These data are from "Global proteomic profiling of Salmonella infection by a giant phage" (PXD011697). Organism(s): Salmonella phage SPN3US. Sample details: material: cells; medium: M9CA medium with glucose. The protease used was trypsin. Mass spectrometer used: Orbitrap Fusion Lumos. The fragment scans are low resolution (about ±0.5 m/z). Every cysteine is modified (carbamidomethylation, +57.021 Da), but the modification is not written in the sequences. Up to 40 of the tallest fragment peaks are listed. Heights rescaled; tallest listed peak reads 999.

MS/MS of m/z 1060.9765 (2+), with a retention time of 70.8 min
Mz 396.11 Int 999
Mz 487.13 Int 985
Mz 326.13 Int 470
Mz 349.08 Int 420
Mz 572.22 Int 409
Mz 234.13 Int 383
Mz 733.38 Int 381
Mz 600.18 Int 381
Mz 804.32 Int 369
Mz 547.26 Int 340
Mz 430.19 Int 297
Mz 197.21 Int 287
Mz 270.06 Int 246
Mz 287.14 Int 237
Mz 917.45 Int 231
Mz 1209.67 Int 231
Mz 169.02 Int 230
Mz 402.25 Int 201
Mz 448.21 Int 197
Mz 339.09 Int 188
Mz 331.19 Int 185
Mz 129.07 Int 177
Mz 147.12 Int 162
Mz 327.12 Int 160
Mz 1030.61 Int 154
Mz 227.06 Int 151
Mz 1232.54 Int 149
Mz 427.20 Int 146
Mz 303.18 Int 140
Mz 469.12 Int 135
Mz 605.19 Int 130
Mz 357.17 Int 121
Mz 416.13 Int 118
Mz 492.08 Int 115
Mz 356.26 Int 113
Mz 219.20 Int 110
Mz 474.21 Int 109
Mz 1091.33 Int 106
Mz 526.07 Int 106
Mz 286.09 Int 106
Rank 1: [+26.0157]-AGDCGICESDLLAGEVVDSK
Certainty: 0.85
Other contenders: anything else [0.15]
Mods: an acetaldehyde adduct on the N-terminus
Calculated mass: 2119.9402 Da
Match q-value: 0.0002
Observed mass: 2119.938 Da
Peak assignments: y1-18 at 129.07; y1 at 147.12; y2 at 234.13; b3 at 270.06; y3-18 at 331.19; y3 at 349.08; b4 or y4-18 at 430.19; y4 at 448.21; b5-18 at 469.12; b5 at 487.13; y5 at 547.26; a6 at 572.22; b6 at 600.18; y7 at 733.38; y8 at 804.32; y9 at 917.45; y10 at 1030.61; b10 at 1091.33; y12 at 1232.54